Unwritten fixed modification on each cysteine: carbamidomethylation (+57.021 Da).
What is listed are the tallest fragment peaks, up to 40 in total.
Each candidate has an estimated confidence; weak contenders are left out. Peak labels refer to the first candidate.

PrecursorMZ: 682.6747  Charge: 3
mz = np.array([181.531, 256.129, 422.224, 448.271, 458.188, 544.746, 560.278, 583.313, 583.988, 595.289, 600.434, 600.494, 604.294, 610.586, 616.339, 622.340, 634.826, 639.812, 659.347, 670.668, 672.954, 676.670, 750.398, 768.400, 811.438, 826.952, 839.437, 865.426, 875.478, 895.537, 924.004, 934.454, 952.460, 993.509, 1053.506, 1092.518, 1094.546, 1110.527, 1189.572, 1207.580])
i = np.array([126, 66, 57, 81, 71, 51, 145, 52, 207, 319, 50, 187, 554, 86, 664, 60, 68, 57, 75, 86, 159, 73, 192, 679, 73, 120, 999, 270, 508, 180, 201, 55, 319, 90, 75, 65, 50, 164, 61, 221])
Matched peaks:
422.22  y4
622.34  y6 +TV
750.40  y8 +GA
865.43  y9 +N[Deamidated]
952.46  y10 +S
1053.51  y11 +T
1110.53  y12 +G
1207.58  y13 +P
604.29  y13 2+
639.81  y14 2+ +A
768.40  b8
839.44  b9 +A
993.51  b11 +PG
934.45  y10-H2O
1092.52  y12-H2O
1189.57  y13-H2O
595.29  y13-H2O 2+
811.44  a9
676.67  prec-H2O 3+
256.13  int(PGT)
458.19  int(PGTSN[Deamidated])
Sequence: RPVSGVGDAPGTSN[Deamidated]GATVSSTK, probability 0.90
Elemental formula: C83H140N26O34; Backbone bonds with an ion: 9 of 21; From protein: Zinc finger protein 592 (ZNF592, Q92610); Protein positions: 1097-1118; Organism: Homo sapiens; Residues the ladder does not order: R1-D8, G15-A16, T17-V18, S19-K22

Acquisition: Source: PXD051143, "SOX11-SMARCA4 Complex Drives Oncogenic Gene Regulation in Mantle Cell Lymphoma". Sample source (organism): Homo sapiens. The sample: strain: JVM2; material: nuclear protein extract; genotype: BioID2-SOX11 fusion; treatment: doxycycline 0.1 ug/mL and biotin 50 uM; time: 24 h; extract: streptavidin pull-down of biotinylated proteins. Digestion: trypsin. MS/MS on Orbitrap Fusion Lumos, fragmentation by HCD.